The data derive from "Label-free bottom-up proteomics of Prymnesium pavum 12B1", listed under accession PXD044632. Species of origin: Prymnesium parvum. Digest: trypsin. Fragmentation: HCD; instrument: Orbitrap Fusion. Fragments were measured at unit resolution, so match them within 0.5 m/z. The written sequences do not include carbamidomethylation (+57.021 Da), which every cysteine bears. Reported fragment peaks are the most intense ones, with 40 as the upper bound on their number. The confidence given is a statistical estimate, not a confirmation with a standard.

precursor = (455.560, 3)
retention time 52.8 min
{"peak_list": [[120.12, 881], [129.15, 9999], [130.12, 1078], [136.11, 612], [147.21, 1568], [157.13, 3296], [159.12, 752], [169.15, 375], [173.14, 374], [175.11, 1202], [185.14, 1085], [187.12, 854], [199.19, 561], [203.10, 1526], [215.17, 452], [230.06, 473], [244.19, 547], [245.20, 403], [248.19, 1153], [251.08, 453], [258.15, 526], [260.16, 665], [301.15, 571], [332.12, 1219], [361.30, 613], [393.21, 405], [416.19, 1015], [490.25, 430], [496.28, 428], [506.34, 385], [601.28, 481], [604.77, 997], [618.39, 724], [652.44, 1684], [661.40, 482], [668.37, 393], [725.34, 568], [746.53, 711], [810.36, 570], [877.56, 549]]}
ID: GVSDEMKQELTK
Chance of being right: 99%
Theoretical neutral mass: 1363.6653 Da | Matched intensity: 52% | Bonds covered: 9 of 11 | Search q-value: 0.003 | Organism: Prymnesium parvum | Order not shown by the fragments: G1-V2, D4-E5
Identified fragments:
| m/z | ion |
|---|---|
| 147.21 | y1+ +K |
| 248.19 | y2+ +T |
| 361.30 | y3+ +L |
| 490.25 | y4+ +E |
| 618.39 | y5+ +Q |
| 746.53 | y6+ +K |
| 877.56 | y7+ +M |
| 604.77 | y10++ +SDE |
| 157.13 | b2+ +GV |
| 244.19 | b3+ +S |
| 301.15 | b6-H2O++ |
| 129.15 | a2+ or y1-H2O+ |